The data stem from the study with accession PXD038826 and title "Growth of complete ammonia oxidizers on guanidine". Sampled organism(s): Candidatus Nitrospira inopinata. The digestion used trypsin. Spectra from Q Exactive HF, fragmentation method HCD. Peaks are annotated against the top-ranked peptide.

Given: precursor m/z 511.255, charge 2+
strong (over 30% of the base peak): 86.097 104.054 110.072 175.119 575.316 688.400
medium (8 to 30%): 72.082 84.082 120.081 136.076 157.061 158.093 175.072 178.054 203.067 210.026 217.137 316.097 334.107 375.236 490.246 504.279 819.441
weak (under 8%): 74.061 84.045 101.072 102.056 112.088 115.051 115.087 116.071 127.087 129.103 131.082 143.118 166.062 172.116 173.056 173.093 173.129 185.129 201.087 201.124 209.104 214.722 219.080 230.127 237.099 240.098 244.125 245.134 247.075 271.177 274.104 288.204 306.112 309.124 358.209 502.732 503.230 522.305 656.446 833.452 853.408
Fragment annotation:
175.119  y1
288.204  y2
375.236  y3
504.279  y4
575.316  y5
688.400  y6
819.441  y7
203.067  b2
334.107  b3
158.093  y1-NH3
271.177  y2-NH3
358.209  y3-NH3
316.097  b3-H2O
175.072  a2
306.112  a3
173.093  AE-CO internal
173.129  SI-CO internal
185.129  LA internal
201.087  AE internal
201.124  SI internal
217.137  ML-CO internal
219.080  DM-CO internal
245.134  ML internal
247.075  DM internal
84.045  immonium E-H2O
86.097  immonium L/I
102.056  immonium E
104.054  immonium M
112.088  immonium R-NH3
Hits: {"SDMLAESIR": "99%"}
Modifications: none; Calculated monoisotopic mass: 1020.4910 Da; Bonds covered: 7 of 8; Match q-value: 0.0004; Protein match: YCII-related domain-containing protein (NITINOP_1531, A0A0S4KTL1); Species: Candidatus Nitrospira; Observed mass: 1020.495 Da